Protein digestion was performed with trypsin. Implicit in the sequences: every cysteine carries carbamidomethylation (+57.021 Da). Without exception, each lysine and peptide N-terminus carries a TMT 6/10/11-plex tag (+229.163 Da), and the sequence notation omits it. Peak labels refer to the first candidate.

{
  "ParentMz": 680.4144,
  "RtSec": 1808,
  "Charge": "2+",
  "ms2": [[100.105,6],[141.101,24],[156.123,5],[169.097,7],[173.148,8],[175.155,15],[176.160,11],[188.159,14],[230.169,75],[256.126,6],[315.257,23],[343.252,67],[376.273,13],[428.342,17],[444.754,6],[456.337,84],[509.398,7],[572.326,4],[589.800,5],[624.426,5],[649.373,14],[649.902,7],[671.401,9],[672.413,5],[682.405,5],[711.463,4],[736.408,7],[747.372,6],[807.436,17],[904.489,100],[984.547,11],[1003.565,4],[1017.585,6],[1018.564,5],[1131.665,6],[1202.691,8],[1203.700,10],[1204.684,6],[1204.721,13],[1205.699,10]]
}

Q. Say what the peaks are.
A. 376.27 [y1 +K], 649.37 [y4 +SAD], 736.41 [y5 +S], 807.44 [y6 +A], 904.49 [y7 +P], 1017.59 [y8 +I], 343.25 [b1 +L], 456.34 [b2 +I], 624.43 [b4 +PA], 711.46 [b5 +S], 984.55 [b8 +SAD], 315.26 [a1], 428.34 [a2], 671.40 [p-H2O++], 141.10 [int(PA-CO)], 169.10 [int(PA)], 256.13 [int(PAS)], 230.17 [whole tag]

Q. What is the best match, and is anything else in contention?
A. LIPASSADK (firm)

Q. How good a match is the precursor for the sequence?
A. By calculation the m/z is 680.4160, which means an error of -2.4 ppm.

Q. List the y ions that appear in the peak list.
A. y1, y4, y5, y6, y7 and y8.

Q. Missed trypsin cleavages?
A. No missed cleavages.